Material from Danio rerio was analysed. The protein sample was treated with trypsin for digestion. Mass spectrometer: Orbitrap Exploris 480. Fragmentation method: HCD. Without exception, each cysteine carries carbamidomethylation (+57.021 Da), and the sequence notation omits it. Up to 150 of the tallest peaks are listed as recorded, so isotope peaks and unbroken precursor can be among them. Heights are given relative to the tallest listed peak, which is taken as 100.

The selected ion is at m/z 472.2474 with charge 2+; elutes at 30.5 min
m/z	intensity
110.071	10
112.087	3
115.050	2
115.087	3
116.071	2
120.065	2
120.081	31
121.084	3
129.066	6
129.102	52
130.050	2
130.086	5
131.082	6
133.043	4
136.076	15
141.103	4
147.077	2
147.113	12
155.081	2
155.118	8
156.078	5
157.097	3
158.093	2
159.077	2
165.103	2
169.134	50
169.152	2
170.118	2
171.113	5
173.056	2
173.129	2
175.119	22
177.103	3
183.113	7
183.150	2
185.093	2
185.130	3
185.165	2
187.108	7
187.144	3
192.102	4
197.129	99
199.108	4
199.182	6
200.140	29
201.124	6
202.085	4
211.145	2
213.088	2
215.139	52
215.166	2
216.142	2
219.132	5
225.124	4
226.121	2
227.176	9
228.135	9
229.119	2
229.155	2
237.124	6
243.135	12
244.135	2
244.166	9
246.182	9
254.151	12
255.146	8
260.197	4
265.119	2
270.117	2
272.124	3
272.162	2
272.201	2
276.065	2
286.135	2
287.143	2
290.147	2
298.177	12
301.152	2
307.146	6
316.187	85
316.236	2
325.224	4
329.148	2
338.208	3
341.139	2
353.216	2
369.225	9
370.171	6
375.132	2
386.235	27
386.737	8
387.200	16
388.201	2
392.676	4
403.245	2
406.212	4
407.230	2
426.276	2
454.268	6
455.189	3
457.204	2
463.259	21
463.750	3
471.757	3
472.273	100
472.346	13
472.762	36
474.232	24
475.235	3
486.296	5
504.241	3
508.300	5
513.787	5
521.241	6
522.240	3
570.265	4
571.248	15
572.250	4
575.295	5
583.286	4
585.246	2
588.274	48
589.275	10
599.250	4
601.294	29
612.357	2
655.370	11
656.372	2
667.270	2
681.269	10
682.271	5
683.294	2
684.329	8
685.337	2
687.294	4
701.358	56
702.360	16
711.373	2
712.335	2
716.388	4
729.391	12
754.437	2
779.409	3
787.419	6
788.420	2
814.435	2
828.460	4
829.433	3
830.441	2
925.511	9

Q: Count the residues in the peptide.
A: Its length is 8 residues.

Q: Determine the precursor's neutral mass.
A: 942.480 Da, which is the difference m/z − 1.00728 multiplied by 2.

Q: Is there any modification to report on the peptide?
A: No, none to report.

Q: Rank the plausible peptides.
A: EILNSPDR (almost certain, 99%)

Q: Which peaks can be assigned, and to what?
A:
112.087	Imm-R-NH3
158.093	y1-NH3
175.119	y1
215.139	a2
216.142	a2 isotope
225.124	b2-H2O
243.135	b2
290.147	y2
338.208	b3-H2O
370.171	y3-NH3
387.200	y3
388.201	y3 isotope
457.204	y4-NH3
474.232	y4
475.235	y4 isotope
570.265	y5-H2O
571.248	y5-NH3
572.250	y5-NH3 isotope
588.274	y5
589.275	y5 isotope
684.329	y6-NH3
685.337	y6-NH3 isotope
701.358	y6
702.360	y6 isotope

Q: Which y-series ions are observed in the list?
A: y1, y2, y3, y4, y5 and y6.

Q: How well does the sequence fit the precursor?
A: Expected m/z 472.2458; deviation +3.4 ppm.

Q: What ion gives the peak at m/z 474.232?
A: The annotation at m/z 474.232 is y4, which stands for the last 4 residues (SPDR), charge 1+.

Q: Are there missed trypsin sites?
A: None.